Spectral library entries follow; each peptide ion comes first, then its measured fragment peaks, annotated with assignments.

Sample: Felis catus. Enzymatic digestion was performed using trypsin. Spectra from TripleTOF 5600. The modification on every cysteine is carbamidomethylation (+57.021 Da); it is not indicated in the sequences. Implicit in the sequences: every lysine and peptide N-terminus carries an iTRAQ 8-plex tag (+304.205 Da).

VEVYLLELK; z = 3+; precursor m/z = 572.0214
110.073 524
136.077 527 imm Y
139.089 106
141.095 82
145.102 106
145.112 63
147.111 98
159.098 57
199.134 134
199.182 63
201.183 259
203.183 137
203.193 71
205.192 121
215.121 63
215.140 107 int(LE-CO)
219.195 181
221.195 135
223.202 80
243.136 62 int(LE)
273.172 55
285.191 62
304.234 55
305.212 169
376.284 80 a(1)
403.287 62
404.262 55
404.284 433 b(1)
418.289 56
424.281 86
451.308 402 y(5)-H2O++
451.327 311 y(1)
452.272 172
505.328 82 a(2)
523.308 130
533.281 56
533.322 999 b(2)
534.315 130
534.334 71
564.391 299
564.412 134 y(2)
580.324 378
580.351 221
604.391 91 a(3)
604.409 67
632.388 875 b(3)
632.404 225
665.403 87
665.423 154
665.445 55
675.433 63 y(3)-H2O
693.409 299
693.441 181 y(3)
693.469 59
767.429 75
767.460 78
795.429 397
795.458 601 b(4)
796.478 59
806.535 92 y(4)
880.544 87
908.491 71
908.525 264
908.553 90 b(5)
Match probability: 99%

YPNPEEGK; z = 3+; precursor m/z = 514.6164
136.074 62 imm Y
139.089 49
141.094 112
143.107 205
145.096 67
145.109 143
147.110 40
149.116 40
153.110 33
158.082 197
159.104 37
160.088 102
163.097 148
163.113 76
167.082 107
195.076 44
199.106 224
201.184 247
203.186 58
205.189 58
212.104 250
219.195 250
221.194 62
223.197 45
227.094 45
227.104 192
255.085 72
304.228 112
305.213 161 intact tag
307.092 53
313.129 37
321.221 58
323.180 170
356.151 63
401.184 49
419.202 44
423.230 40 y(5)-H2O++
432.246 35 y(5)++
440.268 175
440.283 167 a(1)
451.317 89 y(1)
467.278 84
468.277 999 b(1)
469.265 98
508.318 54
508.341 304 y(2)
565.321 44 b(2)
619.361 135 y(3)-H2O
619.403 45
633.348 37
634.346 40
637.381 312 y(3)
658.434 58
679.344 169
679.370 330 b(3)
679.389 231
748.387 35
748.417 90 y(4)-H2O
766.411 95 y(4)
766.442 58
766.471 40
827.443 46
827.484 35
863.465 65 y(5)
Match probability: 99%

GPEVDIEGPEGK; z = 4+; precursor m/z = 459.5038
102.056 63
127.085 125
129.101 50
130.086 36
139.086 56
141.098 51
143.101 110
143.112 44
145.103 88
147.110 62
149.115 55
155.082 165
157.098 46
161.114 43
162.095 80
183.111 55
187.072 50
188.154 41
199.107 150
201.123 334
201.183 223
203.183 127
205.188 127
215.102 82
219.194 223
221.195 80
223.203 100
227.105 260
229.119 77
243.132 38 int(IE)
284.123 124
290.157 46
305.210 163 intact tag
305.213 131
326.174 52
361.233 53
362.229 999 b(1)
362.247 155
423.194 72
441.196 65
441.213 72
451.318 235 y(1)
508.332 470 y(2)
508.360 90
560.338 119 a(3)
588.320 615 b(3)
589.315 69
589.353 53
619.352 132
619.377 143 y(3)-H2O
637.370 165 y(3)
637.395 92
659.389 34 a(4)
687.402 67 b(4)
716.421 51 y(4)-H2O
734.433 56
734.436 36 y(4)
784.404 60 b(5)-H2O
784.436 80
791.445 54 y(5)
802.389 83
802.406 297
802.430 384 b(5)
802.456 127
Match probability: 99%